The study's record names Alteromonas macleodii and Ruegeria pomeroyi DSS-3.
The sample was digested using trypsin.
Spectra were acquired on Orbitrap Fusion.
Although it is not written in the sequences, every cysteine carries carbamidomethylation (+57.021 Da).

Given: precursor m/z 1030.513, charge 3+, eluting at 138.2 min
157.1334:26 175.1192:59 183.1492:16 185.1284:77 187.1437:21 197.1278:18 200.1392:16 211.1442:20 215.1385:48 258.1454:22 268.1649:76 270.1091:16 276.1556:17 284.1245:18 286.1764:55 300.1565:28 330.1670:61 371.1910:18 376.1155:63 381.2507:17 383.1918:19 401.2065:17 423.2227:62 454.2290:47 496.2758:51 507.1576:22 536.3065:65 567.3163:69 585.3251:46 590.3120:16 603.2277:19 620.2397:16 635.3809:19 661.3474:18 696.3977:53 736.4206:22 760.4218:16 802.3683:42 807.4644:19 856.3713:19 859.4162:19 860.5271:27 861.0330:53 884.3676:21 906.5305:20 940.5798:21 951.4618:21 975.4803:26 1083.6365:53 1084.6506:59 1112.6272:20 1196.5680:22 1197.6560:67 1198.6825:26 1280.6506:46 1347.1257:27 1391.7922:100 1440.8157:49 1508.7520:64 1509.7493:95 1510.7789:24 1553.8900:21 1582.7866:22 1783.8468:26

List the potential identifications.
- ALTLDAIAAANSGHSGMPMGMADVATVLFEK, 90%

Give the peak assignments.
276.16 -> y2, 423.22 -> y3, 536.31 -> y4, 635.38 -> y5, 736.42 -> y6, 807.46 -> y7, 906.53 -> y8, 1280.65 -> y12, 1508.75 -> y14, 1783.85 -> y17, 1196.57 -> y24++, 1509.75 -> y30++, 185.13 -> b2, 286.18 -> b3, 585.33 -> b6, 258.15 -> y2-H2O, 268.16 -> b3-H2O, 381.25 -> b4-H2O, 496.28 -> b5-H2O, 567.32 -> b6-H2O, 157.13 -> a2, 187.14 -> internal LT-CO, 197.13 -> internal LT-H2O, 215.14 -> internal LT, 300.16 -> internal LDA, 330.17 -> internal TLD, 371.19 -> internal DAIA, 401.21 -> internal TLDA, 603.23 -> internal PMGMAD

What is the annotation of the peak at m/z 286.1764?
The annotation at m/z 286.1764 is b3, which stands for the first 3 residues (ALT), charge 1+.

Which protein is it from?
Transketolase (tkt, Q5LSA3, Ruegeria pomeroyi), residues 22 to 52.

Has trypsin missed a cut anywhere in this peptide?
None present.